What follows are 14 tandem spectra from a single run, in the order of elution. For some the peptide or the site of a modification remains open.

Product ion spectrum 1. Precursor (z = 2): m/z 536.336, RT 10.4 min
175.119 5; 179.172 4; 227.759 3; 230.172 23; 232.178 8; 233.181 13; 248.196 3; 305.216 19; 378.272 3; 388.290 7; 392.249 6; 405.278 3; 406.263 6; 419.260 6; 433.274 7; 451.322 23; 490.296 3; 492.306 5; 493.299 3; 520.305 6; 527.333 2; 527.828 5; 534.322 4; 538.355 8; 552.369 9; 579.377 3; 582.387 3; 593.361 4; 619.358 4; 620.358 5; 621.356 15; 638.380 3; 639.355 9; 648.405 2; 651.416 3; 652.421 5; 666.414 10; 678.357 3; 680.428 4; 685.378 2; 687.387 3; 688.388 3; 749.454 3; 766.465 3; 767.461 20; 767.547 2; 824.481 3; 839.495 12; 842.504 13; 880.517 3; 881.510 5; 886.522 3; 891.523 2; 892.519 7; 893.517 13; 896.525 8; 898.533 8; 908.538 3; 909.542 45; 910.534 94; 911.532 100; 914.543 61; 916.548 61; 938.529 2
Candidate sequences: no confident match

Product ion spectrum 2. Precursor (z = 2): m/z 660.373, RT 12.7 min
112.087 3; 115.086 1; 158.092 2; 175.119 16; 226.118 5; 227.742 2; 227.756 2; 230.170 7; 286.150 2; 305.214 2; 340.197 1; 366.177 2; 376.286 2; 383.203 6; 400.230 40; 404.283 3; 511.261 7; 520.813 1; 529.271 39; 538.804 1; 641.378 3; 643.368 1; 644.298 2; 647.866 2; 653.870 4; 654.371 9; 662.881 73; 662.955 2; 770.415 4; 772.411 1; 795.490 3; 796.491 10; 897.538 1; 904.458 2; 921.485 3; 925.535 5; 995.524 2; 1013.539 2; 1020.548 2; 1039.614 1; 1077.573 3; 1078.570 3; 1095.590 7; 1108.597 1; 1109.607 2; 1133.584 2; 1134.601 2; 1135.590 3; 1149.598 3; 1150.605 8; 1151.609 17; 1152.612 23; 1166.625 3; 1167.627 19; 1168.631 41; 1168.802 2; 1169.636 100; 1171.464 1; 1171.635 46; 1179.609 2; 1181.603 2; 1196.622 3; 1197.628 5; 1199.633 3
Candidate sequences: no peptide assigned

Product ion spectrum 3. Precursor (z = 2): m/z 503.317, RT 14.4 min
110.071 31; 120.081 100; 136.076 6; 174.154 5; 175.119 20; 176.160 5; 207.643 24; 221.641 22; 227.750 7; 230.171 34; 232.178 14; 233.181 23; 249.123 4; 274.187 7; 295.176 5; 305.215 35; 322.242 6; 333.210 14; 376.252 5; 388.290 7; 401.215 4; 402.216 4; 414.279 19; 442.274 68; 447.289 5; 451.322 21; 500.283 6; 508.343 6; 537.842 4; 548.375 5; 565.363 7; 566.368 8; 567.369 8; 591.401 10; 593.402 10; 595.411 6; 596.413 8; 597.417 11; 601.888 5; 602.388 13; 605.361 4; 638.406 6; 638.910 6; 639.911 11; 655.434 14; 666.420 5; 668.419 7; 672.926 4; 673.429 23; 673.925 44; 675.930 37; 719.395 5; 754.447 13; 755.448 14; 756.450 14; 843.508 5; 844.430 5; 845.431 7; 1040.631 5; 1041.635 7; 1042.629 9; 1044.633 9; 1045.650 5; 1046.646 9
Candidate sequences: no confident match

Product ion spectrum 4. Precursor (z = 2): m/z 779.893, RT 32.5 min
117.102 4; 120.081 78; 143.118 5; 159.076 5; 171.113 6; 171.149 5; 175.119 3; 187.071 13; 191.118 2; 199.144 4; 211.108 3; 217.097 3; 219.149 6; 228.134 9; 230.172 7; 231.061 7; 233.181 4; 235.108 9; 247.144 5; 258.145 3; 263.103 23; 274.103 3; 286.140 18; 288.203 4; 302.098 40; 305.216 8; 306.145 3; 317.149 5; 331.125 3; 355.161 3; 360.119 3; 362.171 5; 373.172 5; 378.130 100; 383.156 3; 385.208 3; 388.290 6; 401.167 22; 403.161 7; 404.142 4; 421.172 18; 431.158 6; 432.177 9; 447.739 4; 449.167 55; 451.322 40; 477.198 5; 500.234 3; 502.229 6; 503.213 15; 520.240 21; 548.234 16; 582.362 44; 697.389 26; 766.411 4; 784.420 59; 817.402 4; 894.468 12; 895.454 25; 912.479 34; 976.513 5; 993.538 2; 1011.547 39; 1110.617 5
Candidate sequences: no reliable match

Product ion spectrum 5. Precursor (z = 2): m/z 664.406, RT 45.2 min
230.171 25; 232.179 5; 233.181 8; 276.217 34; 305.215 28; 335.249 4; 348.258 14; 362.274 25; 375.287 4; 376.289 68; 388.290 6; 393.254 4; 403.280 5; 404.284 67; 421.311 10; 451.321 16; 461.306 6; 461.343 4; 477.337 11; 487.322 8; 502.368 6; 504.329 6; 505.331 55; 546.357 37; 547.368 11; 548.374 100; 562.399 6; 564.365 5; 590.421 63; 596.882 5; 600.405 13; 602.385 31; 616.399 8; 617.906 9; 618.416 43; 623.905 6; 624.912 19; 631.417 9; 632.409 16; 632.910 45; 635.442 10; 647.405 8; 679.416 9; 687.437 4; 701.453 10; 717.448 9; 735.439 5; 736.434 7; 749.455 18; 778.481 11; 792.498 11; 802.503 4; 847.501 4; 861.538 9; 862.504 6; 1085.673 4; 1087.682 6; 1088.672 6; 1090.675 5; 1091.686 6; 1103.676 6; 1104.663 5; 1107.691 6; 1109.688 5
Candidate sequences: unidentified

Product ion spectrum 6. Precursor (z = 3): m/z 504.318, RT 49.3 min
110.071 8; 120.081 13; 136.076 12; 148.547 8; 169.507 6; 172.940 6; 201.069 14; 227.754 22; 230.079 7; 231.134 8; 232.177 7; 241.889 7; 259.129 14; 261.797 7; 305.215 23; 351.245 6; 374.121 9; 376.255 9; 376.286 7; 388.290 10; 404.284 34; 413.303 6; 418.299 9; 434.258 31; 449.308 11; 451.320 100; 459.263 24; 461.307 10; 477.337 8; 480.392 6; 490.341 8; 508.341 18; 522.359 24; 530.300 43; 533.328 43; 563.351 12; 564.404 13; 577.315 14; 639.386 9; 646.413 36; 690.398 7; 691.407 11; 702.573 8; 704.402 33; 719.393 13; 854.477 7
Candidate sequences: unidentified

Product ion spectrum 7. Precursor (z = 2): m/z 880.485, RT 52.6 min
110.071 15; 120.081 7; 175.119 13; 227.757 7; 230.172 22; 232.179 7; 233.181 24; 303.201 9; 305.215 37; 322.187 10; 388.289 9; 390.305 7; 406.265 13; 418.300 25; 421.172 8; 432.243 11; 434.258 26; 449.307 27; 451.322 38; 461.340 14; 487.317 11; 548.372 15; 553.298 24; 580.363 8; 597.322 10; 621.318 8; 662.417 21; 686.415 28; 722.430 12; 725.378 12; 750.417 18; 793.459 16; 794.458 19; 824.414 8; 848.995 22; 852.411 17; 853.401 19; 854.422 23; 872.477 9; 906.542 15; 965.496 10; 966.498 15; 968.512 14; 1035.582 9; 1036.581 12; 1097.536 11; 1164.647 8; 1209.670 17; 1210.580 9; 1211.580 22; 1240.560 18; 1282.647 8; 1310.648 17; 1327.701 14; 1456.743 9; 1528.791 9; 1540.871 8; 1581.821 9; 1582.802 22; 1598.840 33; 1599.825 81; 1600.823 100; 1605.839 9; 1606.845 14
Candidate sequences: no confident match

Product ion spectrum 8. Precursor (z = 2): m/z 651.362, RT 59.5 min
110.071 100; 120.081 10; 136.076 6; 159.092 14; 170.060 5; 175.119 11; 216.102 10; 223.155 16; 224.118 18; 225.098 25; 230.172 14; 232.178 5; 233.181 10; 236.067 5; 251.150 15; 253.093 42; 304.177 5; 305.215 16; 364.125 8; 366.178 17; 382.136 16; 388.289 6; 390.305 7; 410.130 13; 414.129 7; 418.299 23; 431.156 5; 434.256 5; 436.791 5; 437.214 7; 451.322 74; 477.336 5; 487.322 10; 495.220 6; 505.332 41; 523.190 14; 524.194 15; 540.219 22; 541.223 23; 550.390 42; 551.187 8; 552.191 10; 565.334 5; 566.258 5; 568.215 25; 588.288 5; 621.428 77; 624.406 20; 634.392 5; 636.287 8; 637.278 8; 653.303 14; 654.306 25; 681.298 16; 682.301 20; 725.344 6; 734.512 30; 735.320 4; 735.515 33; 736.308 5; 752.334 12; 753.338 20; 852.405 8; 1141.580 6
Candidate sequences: no peptide assigned

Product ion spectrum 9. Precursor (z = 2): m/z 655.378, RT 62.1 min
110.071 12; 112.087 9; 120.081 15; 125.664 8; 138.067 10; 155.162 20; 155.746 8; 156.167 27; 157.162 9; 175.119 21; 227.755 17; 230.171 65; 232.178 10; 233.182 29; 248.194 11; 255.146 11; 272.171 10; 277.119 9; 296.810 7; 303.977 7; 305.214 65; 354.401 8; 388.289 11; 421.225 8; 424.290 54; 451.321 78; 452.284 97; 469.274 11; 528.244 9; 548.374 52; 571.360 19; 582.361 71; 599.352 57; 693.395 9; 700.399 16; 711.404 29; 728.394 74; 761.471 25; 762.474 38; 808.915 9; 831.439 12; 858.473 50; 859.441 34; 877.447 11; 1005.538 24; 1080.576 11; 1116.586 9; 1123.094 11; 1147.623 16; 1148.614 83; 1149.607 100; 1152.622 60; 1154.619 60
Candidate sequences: no confident match

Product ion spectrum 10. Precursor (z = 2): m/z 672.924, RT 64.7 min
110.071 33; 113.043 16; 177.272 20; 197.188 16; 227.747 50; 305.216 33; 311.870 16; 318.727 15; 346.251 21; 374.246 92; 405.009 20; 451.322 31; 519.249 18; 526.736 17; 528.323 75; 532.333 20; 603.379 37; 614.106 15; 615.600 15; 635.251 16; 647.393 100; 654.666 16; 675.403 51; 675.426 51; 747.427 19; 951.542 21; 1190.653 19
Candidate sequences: no peptide assigned

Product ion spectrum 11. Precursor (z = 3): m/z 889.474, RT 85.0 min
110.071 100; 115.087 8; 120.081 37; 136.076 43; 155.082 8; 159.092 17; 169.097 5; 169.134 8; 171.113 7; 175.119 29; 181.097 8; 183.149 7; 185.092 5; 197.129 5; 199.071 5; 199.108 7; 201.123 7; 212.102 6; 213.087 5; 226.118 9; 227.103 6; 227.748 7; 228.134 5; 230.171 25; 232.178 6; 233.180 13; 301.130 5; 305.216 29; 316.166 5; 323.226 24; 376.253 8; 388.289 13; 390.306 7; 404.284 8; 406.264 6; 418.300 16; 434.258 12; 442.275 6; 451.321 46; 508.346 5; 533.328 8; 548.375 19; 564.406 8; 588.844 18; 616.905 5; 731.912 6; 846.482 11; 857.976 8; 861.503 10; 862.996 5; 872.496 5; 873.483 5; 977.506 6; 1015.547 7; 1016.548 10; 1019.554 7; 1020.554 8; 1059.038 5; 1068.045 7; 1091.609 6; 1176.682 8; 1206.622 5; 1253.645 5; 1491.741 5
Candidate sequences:
- [TMTpro]-EVWEELDGLDPNRFNPK[TMTpro] - 0.75
Peak annotations:
* 451.321 = y1
* 120.081 = imm F
* 305.216 = whole tag
* 548.375 = y2
* 588.844 = y7 2+
* 159.092 = imm W
* 434.258 = b1
* 1176.682 = y7
* 533.328 = b2
* 406.264 = a1
* 977.506 = b5
* 1059.038 = y15-NH3 2+

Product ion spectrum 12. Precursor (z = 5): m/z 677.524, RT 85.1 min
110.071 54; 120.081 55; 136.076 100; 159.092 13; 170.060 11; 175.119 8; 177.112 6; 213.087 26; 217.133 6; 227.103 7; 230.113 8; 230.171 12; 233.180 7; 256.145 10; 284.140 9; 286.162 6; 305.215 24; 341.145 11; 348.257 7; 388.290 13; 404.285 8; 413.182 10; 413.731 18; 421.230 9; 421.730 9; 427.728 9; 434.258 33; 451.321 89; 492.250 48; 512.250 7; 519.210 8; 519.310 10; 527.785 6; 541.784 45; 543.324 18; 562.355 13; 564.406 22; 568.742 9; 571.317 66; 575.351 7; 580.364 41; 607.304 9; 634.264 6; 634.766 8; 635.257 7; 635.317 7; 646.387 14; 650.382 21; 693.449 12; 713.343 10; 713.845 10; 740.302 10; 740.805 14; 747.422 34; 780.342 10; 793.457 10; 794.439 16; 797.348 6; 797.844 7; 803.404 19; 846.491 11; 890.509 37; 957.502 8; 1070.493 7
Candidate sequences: no reliable match

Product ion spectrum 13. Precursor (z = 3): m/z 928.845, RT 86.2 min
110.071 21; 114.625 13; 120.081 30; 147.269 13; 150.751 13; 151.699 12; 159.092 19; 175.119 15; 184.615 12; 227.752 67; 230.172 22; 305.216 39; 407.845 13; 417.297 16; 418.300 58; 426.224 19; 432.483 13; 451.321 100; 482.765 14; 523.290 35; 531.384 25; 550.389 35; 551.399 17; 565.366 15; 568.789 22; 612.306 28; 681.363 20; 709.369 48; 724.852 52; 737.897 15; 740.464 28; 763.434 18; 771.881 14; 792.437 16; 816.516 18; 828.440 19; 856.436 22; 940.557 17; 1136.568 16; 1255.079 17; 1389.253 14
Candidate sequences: no peptide assigned

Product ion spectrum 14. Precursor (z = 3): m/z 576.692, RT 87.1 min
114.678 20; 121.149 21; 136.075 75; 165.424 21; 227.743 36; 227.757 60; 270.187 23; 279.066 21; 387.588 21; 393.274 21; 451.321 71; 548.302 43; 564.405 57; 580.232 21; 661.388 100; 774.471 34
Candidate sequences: none found

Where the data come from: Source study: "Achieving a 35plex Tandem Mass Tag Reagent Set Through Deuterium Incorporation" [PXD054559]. Species sampled: Homo sapiens. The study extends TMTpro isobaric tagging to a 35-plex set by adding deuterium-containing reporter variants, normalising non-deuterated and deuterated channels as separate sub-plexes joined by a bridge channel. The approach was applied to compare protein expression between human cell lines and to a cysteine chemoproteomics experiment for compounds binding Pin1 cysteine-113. The protease here was trypsin. MS/MS fragmentation: HCD.